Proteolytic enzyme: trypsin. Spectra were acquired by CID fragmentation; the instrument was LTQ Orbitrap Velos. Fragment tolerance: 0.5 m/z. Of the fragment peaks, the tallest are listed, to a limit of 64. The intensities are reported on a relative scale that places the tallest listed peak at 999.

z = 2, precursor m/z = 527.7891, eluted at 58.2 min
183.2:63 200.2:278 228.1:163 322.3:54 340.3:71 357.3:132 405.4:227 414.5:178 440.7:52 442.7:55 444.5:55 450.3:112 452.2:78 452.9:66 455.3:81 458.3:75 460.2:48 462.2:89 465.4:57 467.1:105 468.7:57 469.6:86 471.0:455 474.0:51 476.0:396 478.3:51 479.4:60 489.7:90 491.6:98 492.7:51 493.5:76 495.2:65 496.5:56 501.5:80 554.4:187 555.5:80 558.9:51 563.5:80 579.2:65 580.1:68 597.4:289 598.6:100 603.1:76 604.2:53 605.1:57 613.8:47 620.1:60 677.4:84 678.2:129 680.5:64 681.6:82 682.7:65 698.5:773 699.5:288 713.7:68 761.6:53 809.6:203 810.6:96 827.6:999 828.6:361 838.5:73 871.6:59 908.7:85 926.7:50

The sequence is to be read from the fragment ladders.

Taking the precursor at m/z 527.7891 with its charge of 2+, we get a neutral mass of 1053.564 Da.

y series from the C-terminal end, starting value H2O + H+ (19.018):
y? 450.3: +431.3 = an unassigned stretch
y? 597.4: +147.1 = F
y? 698.5: +101.1 = T
y? 827.6: +129.1 = E
The last y ion falls 227.0 short of MH+, which corresponds to a gap that may be A + R, or K/Q + V, or L/I + N (this step gives no order)

From the N-terminus, the b series, with one proton (1.007) as its origin:
b2 228.1: +227.1 = a gap that may be A + R, or K/Q + V, or L/I + N (this step gives no order)
b3 357.3: +129.2 = E
b4 458.3: +101.0 = T
b6 761.6: +303.3 = a gap that may be F + R, or M(+15.99) + R (this step gives no order)
b7 908.7: +147.1 = F
(MH+ - H2O) less the final b ion: 127.9 = K/Q

Given the precursor mass, the b ion at 761.6 and the y ion at 450.3 break bonds that are 156.3 apart: R

So far the sequence reads [227.1]ETFRF(K/Q), with masses in place of the unread parts.

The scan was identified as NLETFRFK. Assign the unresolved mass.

The gap of 227.1 is NL, calculated 227.127.
Its calculated mass is 1053.561 Da, and the precursor gives 1053.564.

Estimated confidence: very high
Fragment matches: 200.2 = a2, 228.1 = b2, 340.3 = b3-NH3, 357.3 = b3, 414.5 = y6++, 450.3 = y3, 458.3 = b4, 471.0 = y7++, 597.4 = y4, 598.6 = y4 M+1, 680.5 = y5-H2O, 698.5 = y5, 699.5 = y5 M+1, 761.6 = b6, 809.6 = y6-H2O, 810.6 = y6-H2O M+1, 827.6 = y6, 828.6 = y6 M+1, 908.7 = b7